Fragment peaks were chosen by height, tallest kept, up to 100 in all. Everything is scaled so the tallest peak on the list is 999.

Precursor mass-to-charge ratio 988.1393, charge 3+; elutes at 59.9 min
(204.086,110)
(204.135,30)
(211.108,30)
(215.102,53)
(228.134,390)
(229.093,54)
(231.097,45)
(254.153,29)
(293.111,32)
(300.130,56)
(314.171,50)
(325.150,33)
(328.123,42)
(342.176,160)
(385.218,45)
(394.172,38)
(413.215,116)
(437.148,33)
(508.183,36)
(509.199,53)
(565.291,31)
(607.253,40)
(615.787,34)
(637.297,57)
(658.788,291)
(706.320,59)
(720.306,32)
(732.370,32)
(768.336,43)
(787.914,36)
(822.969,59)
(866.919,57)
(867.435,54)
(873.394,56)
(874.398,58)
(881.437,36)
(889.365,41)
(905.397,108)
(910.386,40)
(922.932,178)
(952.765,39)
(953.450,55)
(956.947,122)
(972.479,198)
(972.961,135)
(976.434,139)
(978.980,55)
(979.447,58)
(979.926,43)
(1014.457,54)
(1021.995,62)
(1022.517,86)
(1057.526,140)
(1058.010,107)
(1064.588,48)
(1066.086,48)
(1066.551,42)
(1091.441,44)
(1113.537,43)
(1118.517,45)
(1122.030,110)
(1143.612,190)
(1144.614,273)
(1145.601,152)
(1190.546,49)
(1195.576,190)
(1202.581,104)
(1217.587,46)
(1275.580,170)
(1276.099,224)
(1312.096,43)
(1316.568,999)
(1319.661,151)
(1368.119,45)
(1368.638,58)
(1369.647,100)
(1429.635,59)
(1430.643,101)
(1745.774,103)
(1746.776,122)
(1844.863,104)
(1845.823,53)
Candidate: INNAC(+57.02)FEAVVVTNTIPQDAHMKDC(+57.02)SK
Certainty: strong
Molecular formula: C124H200N36O42S3
Calculated monoisotopic mass: 2961.3783 Da
Intensity explained: 62%
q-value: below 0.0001
Precursor neutral mass: 2961.396 Da
Labelled peaks: 211.11 -> b(2)-NH3, 228.13 -> b(2), 229.09 -> NN internal, 300.13 -> NNA internal, 325.15 -> b(3)-NH3, 342.18 -> b(3), 385.22 -> a(4), 394.17 -> y(3), 413.22 -> b(4), 437.15 -> C(+57.02)FE internal, 508.18 -> AC(+57.02)FE internal, 509.20 -> y(4), 637.30 -> y(5), 658.79 -> y(11) 2+, 706.32 -> y(12)-H2O 2+, 720.31 -> b(6), 768.34 -> y(6), 873.39 -> y(15) 2+, 905.40 -> y(7), 922.93 -> y(16) 2+, 972.48 -> y(17) 2+, 976.43 -> y(8), 1022.00 -> y(18) 2+, 1057.53 -> y(19) 2+, 1091.44 -> y(9), 1113.54 -> y(20)-NH3 2+, 1118.52 -> b(10), 1122.03 -> y(20) 2+, 1195.58 -> y(21) 2+, 1217.59 -> b(11), 1275.58 -> y(22) 2+, 1276.10 -> b(23)-H2O 2+, 1316.57 -> y(11), 1368.12 -> y(24) 2+, 1429.64 -> y(12), 1430.64 -> y(12) iso1, 1745.77 -> y(15), 1746.78 -> y(15) iso1, 1844.86 -> y(16)

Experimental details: Origin (species): Nasonia vitripennis. Proteomic profiling of heads, legs and testes of Nasonia vitripennis males across four successive pupal stages (white, red-eyed white, bicolor, black nymph), with a focus on testis differentiation. Each tissue and stage was sampled as three independent pools of 64 wasps. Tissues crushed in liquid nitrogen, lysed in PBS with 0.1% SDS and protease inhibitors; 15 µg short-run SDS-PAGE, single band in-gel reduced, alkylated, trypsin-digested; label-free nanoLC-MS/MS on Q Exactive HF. The protease used was trypsin. MS/MS acquired on Q Exactive HF.